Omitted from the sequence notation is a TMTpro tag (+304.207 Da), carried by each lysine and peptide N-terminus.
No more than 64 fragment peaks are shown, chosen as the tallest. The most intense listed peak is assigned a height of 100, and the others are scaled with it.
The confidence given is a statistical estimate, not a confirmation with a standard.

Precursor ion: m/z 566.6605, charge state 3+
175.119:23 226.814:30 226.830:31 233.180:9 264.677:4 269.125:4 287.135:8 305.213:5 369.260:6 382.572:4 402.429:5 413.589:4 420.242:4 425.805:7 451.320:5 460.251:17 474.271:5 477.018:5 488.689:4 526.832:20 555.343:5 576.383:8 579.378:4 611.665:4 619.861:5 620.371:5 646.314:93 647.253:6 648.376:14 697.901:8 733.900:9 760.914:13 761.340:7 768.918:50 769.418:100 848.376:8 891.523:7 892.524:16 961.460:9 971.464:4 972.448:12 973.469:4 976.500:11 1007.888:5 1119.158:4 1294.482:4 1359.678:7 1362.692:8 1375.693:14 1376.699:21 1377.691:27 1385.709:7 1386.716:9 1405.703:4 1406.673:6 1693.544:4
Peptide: KISN(+0.98)GEGVER
How sure: almost certain
Modifications: deamidation on N4; Precursor mass error: -0.5 ppm; Share of listed intensity explained: 33%; Cleavages seen: 9 of 9
Interpreted peaks: y1 (175.119); y2-NH3 (287.135); whole tag (305.213); b1++ (369.260); b2++ (425.805); y4 (460.251); b4++ (526.832); b5++ (555.343); b6++ (619.861); y6 (646.314); b7++ (648.376); b8++ (697.901); y7 (761.340); y8 (848.376); y9 (961.460)

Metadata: Protein cleavage by trypsin. Which instrument? Orbitrap Fusion Lumos.